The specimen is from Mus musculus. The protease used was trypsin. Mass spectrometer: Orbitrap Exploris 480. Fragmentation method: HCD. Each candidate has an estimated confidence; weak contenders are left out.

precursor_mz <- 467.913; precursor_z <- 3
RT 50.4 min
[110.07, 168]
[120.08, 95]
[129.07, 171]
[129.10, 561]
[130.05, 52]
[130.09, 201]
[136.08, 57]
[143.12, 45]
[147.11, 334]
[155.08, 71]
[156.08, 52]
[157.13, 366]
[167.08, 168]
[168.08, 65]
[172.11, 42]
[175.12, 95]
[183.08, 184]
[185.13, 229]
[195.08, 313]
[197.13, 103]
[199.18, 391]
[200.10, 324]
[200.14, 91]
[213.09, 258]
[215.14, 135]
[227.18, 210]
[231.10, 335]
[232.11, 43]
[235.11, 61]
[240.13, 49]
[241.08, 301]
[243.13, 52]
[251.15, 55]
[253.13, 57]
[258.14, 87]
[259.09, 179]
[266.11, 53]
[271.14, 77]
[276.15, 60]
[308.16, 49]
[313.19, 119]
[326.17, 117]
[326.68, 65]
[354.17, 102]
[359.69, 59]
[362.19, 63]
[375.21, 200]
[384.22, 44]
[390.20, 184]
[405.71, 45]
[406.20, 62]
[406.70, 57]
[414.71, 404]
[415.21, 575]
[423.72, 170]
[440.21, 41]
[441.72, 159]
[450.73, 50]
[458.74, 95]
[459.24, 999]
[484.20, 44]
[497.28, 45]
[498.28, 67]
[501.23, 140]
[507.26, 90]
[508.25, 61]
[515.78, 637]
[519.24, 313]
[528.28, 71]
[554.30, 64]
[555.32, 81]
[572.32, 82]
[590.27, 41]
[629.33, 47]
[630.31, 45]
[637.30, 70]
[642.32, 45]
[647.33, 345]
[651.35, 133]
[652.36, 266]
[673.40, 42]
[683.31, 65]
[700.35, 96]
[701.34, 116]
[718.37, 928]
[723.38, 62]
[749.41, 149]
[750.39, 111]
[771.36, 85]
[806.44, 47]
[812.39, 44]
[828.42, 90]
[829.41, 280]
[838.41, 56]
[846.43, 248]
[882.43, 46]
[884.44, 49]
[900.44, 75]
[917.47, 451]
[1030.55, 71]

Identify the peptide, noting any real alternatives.
EEILAQAKENEK [0.99]

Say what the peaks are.
| m/z | ion |
|---|---|
| 129.10 | y1-H2O |
| 130.09 | y1-NH3 |
| 147.11 | y1 |
| 157.13 | LA-CO internal |
| 172.11 | AQ-CO internal |
| 185.13 | LA internal |
| 199.18 | IL-CO internal |
| 200.10 | AQ internal |
| 200.14 | AK internal |
| 215.14 | EI-CO internal |
| 227.18 | IL internal |
| 231.10 | a2 |
| 241.08 | b2-H2O |
| 243.13 | EI internal |
| 258.14 | y2-H2O |
| 259.09 | b2 |
| 271.14 | AQA internal |
| 276.15 | y2 |
| 313.19 | LAQ internal |
| 354.17 | b3-H2O |
| 359.69 | y6^2 |
| 384.22 | LAQA internal |
| 390.20 | y3 |
| 414.71 | y7-H2O^2 |
| 415.21 | y7-NH3^2 |
| 423.72 | y7^2 |
| 450.73 | y8-NH3^2 |
| 459.24 | y8^2 |
| 501.23 | y4-H2O |
| 507.26 | y9-NH3^2 |
| 515.78 | y9^2 |
| 519.24 | y4 |
| 572.32 | y10^2 |
| 629.33 | y5-H2O |
| 630.31 | y5-NH3 |
| 647.33 | y5 |
| 701.34 | y6-NH3 |
| 718.37 | y6 |
| 828.42 | y7-H2O |
| 829.41 | y7-NH3 |
| 846.43 | y7 |
| 900.44 | y8-NH3 |
| 917.47 | y8 |
| 1030.55 | y9 |

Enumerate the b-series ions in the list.
b2.

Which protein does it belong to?
Myosin-9 (Myh9, Q8VDD5), residues 1662 to 1673.

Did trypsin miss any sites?
The chain stayed uncut after K8, which makes 1.